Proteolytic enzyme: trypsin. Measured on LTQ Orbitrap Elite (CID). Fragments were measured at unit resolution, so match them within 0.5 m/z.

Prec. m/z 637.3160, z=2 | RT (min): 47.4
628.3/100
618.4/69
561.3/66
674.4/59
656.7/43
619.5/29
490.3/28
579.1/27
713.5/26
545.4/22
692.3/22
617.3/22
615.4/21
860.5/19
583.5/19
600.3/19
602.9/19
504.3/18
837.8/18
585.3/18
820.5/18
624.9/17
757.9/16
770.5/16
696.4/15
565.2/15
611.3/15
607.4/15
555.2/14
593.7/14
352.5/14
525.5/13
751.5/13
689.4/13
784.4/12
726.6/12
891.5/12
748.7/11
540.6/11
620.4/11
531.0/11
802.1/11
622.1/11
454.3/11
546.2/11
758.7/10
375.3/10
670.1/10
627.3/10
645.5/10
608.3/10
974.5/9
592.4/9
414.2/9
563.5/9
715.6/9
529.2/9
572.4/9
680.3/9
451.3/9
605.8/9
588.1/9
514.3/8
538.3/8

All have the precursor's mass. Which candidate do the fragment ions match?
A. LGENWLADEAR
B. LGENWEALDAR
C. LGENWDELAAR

Candidate A. b and y ions that find a matching peak: 10 for A, 6 for B and 6 for C.

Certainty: 0.99
Fragment assignments: 375.3 [y3+], 490.3 [y4+], 561.3 [y5+], 674.4 [y6+], 860.5 [y7+], 974.5 [y8+], 414.2 [b4+], 600.3 [b5+], 713.5 [b6+], 784.4 [b7+], 696.4 [b6-NH3+], 628.3 [precursor-H2O++]